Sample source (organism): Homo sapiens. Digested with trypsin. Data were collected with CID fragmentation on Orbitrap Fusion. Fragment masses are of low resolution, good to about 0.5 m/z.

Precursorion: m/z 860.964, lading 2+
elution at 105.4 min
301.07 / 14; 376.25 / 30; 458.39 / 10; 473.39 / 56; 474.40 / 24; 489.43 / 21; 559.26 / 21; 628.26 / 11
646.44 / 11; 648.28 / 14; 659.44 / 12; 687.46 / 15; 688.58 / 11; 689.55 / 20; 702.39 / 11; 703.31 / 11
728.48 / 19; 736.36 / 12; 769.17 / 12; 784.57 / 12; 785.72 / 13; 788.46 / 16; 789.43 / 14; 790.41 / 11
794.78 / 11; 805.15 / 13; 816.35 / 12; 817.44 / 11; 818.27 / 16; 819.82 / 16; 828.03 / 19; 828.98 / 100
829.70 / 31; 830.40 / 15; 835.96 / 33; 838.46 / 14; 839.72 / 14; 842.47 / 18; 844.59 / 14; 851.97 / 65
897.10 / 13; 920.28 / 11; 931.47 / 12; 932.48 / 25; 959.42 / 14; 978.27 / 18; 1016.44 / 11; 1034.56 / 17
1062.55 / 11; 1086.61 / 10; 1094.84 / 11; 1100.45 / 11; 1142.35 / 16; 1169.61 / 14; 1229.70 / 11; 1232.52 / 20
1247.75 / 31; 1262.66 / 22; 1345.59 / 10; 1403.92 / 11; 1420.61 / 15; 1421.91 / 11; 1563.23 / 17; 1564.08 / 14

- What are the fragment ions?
  851.97 -> precursor-18^2 | 473.39 -> y2-17 | 376.25 -> y1 | 932.48 -> y6 | 474.40 -> y2-17 isotope | 559.26 -> b3 | 1420.61 -> y10 | 301.07 -> b1 | 646.44 -> y9^2 | 1345.59 -> b10

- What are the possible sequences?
  (+229.16)-AEEVMLAEENK(+229.16) (probable)

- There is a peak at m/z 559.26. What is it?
  Ion: b3. m/z: 559.26. Corresponds to the first 3 residues (AEE), charge 1+.